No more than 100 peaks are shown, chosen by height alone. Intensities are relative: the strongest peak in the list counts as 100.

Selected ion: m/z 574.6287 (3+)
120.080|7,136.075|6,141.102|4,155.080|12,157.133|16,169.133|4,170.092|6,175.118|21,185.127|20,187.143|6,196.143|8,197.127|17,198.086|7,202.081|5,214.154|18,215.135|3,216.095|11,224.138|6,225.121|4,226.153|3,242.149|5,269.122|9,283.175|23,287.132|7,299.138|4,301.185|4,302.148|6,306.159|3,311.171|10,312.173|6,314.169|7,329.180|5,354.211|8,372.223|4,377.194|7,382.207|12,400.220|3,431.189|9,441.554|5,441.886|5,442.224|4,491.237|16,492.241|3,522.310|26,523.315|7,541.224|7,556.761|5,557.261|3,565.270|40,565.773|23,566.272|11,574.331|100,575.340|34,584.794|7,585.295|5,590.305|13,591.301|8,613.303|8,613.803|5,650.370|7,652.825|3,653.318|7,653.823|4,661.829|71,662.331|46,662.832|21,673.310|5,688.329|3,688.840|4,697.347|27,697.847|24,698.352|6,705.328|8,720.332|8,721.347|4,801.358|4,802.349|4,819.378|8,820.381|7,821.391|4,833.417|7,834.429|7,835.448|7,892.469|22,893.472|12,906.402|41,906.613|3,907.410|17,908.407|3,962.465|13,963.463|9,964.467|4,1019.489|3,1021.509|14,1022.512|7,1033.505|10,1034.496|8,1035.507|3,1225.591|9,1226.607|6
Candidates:
1) GGTIAPGFEGGQQPLHR 99%
Chemical formula: C75H116N24O23; Error: -0.1 ppm; Bond coverage: 11 of 16; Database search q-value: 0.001; Peptide ends: one end was not made by the enzyme
Peak assignments: [(661.83, "y12²⁺"), (662.33, "y12²⁺ isotope"), (697.35, "y13²⁺"), (522.31, "y4"), (697.85, "y13²⁺ isotope"), (892.47, "y8"), (662.83, "y12²⁺ 2nd isotope"), (175.12, "y1"), (1021.51, "y9"), (893.47, "y8 isotope"), (382.21, "b5-H2O"), (216.10, "b3"), (311.17, "b4-H2O"), (1225.59, "y11"), (431.19, "internal PGFE"), (613.30, "y11²⁺"), (653.32, "y12-NH3²⁺"), (584.79, "y10²⁺"), (198.09, "b3-H2O"), (1022.51, "y9 isotope"), (120.08, "immonium F"), (523.32, "y4 isotope"), (835.45, "y7"), (650.37, "y5"), (302.15, "internal PGF"), (698.35, "y13²⁺ 2nd isotope"), (329.18, "b4"), (585.30, "y10²⁺ isotope"), (613.80, "y11²⁺ isotope"), (372.22, "a5"), (688.84, "y13-NH3²⁺"), (301.19, "a4"), (653.82, "y12-NH3²⁺ isotope"), (652.83, "y12-H2O²⁺"), (400.22, "b5")]

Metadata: The digest was prepared with trypsin. The instrument was Orbitrap Exploris 480, and the fragmentation method was HCD.